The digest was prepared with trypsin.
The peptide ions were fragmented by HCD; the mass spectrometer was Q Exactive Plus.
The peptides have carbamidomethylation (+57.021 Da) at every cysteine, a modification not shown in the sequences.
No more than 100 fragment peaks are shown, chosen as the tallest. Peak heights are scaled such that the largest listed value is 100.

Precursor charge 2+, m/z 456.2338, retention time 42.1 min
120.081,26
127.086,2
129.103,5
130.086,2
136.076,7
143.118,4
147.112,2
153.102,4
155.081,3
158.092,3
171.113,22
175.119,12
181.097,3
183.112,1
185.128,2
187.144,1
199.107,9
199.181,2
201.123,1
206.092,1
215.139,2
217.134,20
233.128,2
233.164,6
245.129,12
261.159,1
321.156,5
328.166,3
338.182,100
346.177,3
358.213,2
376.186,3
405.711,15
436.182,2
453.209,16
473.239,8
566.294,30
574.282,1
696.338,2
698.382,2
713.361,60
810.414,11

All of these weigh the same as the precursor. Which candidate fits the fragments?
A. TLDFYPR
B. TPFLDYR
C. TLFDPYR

Best fit: B
b and y ions that find a matching peak: 4 for A, 10 for B and 6 for C.

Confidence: very high, 99%
Matched peaks: 120.081 = imm F; 136.076 = imm Y; 158.092 = y1-NH3; 171.113 = a2; 175.119 = y1; 181.097 = b2-H2O; 199.107 = b2; 217.134 = int(PF-CO); 233.164 = int(FL-CO); 245.129 = int(PF); 261.159 = int(FL); 321.156 = y2-NH3; 328.166 = b3-H2O; 338.182 = y2; 346.177 = b3; 358.213 = int(PFL); 376.186 = int(FLD); 405.711 = y6²⁺; 436.182 = y3-NH3; 453.209 = y3; 473.239 = int(PFLD); 566.294 = y4; 574.282 = b5; 696.338 = y5-NH3; 713.361 = y5; 810.414 = y6